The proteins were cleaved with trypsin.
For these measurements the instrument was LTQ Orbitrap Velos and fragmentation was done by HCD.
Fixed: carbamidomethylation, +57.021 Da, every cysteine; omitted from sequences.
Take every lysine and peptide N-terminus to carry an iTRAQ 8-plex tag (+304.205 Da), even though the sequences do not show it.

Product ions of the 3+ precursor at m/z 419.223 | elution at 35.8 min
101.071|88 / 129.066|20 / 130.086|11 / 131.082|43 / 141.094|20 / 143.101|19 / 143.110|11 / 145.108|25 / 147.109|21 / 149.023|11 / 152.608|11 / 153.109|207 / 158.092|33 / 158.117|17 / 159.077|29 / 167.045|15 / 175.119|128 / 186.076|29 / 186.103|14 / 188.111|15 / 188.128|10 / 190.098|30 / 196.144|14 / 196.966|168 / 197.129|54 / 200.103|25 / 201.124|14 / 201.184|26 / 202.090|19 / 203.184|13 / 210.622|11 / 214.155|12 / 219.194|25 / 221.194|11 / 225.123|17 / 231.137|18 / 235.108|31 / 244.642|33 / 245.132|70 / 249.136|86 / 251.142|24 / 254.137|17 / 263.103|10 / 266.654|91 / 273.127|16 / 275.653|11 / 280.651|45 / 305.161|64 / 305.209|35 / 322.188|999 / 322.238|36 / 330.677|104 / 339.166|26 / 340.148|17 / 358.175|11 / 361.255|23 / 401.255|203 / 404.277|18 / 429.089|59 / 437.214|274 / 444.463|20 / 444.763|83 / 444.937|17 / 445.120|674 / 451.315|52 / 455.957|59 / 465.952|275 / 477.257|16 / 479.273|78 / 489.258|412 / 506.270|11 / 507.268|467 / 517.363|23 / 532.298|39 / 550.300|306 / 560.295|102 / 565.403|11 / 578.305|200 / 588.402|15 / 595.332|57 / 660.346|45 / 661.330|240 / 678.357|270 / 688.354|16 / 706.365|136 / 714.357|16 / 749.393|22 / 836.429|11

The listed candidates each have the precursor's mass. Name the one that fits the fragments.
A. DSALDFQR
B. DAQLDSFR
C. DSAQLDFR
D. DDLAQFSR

C = DSAQLDFR. Looking at matched b and y ions, we get 6 for A, 3 for B, 11 for C and 2 for D.

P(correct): 99%
Fragment assignments: 322.188 is y2; 507.268 is b2; 489.258 is b2-H2O; 550.300 is y4; 437.214 is y3; 678.357 is y5; 661.330 is y5-NH3; 578.305 is b3; 706.365 is b4; 175.119 is y1; 330.677 is y5-H2O²⁺; 560.295 is b3-H2O; 101.071 is imm Q; 479.273 is a2; 305.161 is y2-NH3; 660.346 is y5-H2O; 131.082 is internal-SA-CO; 305.209 is tag ion; 158.092 is y1-NH3; 235.108 is internal-DF-CO; 159.077 is internal-SA; 200.103 is internal-AQ; 749.393 is y6; 688.354 is b4-H2O; 275.653 is y4²⁺; 836.429 is y7; 263.103 is internal-DF